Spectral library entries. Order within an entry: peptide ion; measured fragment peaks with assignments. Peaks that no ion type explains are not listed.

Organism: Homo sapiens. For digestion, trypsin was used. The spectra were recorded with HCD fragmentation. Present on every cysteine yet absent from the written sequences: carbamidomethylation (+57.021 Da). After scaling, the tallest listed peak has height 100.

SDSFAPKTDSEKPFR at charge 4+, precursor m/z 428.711
102.056  17 "immonium E"
112.087  6 "immonium R-17"
120.081  100 "immonium F"
141.102  12 "int(AP-28)"
169.097  8 "int(AP)"
175.072  45 "a2"
175.119  58 "y1"
203.066  32 "b2"
207.113  88 "int(SF-28)"
210.124  10 "y3(2+)"
217.081  7 "int(TD)"
226.155  43 "int(PK)"
235.108  30 "int(SF)"
322.187  11 "y2"
382.209  10 "y6(2+)"
402.215  21 "y10(3+)"
419.240  83 "y3"
442.232  12 "int(PKTD)"
490.248  14 "y8(2+)"
545.779  9 "y9-17(2+)"
547.336  26 "y4"
554.289  30 "y9(2+)"
593.814  10 "y10-18(2+)"
602.820  35 "y10(2+)"
638.339  11 "y11(2+)"
676.381  6 "y5"
763.410  25 "y6"
878.437  18 "y7"
961.477  8 "y8-18"
979.485  46 "y8"
1107.581  9 "y9"
Estimated confidence: almost certain

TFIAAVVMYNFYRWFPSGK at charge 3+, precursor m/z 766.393
120.081  19 "immonium F"
129.102  5 "y1-18"
130.087  2 "y1-17"
136.076  3 "immonium Y"
143.118  2 "int(AV-28)"
147.113  3 "y1"
157.134  3 "int(IA-28)"
171.113  3 "int(AV)"
185.129  9 "int(IA)"
204.135  10 "y2"
221.129  100 "a2"
231.114  3 "b2-18"
242.150  12 "int(AAV)"
249.124  63 "b2"
256.165  11 "int(IAA)"
270.181  5 "int(AVV)"
291.166  5 "y3"
341.218  7 "int(AAVV)"
362.208  15 "b3"
370.208  6 "y4-18"
388.219  55 "y4"
415.236  2 "b4-18"
433.243  3 "b4"
486.271  6 "b5-18"
504.284  3 "b5"
535.287  6 "y5"
721.367  3 "y6"
732.858  9 "y11(2+)"
798.377  15 "y12(2+)"
847.912  20 "y13(2+)"
877.461  3 "y7"
897.445  11 "y14(2+)"
897.944  15 "y14(2+) 13C"
932.961  14 "y15(2+)"
968.483  25 "y16(2+)"
1025.027  10 "y17(2+)"
1025.520  18 "y17(2+) 13C"
1040.530  7 "y8"
1187.595  6 "y9"
1301.637  13 "y10"
1464.710  10 "y11"
1595.762  10 "y12"
1694.808  5 "y13"
Estimated confidence: almost certain